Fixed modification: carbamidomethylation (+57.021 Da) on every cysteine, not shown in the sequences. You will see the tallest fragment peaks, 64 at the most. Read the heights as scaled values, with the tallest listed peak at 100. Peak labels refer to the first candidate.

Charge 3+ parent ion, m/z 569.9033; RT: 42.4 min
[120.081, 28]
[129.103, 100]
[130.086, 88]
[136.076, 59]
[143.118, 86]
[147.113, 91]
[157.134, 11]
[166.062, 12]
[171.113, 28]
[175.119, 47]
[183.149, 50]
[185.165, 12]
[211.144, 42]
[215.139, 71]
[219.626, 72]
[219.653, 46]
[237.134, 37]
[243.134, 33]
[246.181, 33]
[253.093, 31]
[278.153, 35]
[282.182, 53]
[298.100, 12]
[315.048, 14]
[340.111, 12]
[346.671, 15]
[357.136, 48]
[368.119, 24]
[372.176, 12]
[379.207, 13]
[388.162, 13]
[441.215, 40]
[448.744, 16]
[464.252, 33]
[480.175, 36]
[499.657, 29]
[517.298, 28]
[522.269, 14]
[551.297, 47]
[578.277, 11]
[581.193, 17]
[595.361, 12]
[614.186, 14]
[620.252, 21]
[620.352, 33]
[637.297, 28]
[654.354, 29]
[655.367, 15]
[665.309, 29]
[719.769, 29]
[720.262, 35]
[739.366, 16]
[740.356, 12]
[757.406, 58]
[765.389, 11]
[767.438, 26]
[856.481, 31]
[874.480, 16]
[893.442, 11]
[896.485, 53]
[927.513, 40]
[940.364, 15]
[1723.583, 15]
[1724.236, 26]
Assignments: y1 +K at 147.113, y2 +M at 278.153, y3 +Y at 441.215, y4 +H at 578.277, y5 +S at 665.309, y7 +DC at 940.364, y11(2+) at 719.769, y11(3+) at 480.175, b2 +GL at 171.113, b5 +VHD at 522.269, b6 +D at 637.297, y1-H2O at 129.103, y1-NH3 at 130.086, a2 at 143.118, internal-HDD at 368.119, internal-SHY at 388.162, Imm-Y at 136.076
Likeliest peptide: GLVHDDMDCSHYMK
Assignment confidence: 99%
PTMs: only the fixed ones
Monoisotopic mass: 1706.6851 Da
Precursor error: +1.7 ppm
Explained intensity: 35%
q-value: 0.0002
Protein: Methionine aminopeptidase 2 (und, O61540)
Protein positions: 342-355
Taxon: Drosophila melanogaster
Precursor neutral mass: 1706.688 Da

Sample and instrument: The sample was taken from Drosophila melanogaster. Sample details: material: flight muscle. Enzyme used for proteolysis: trypsin. Spectra were recorded on Q Exactive HF using HCD fragmentation.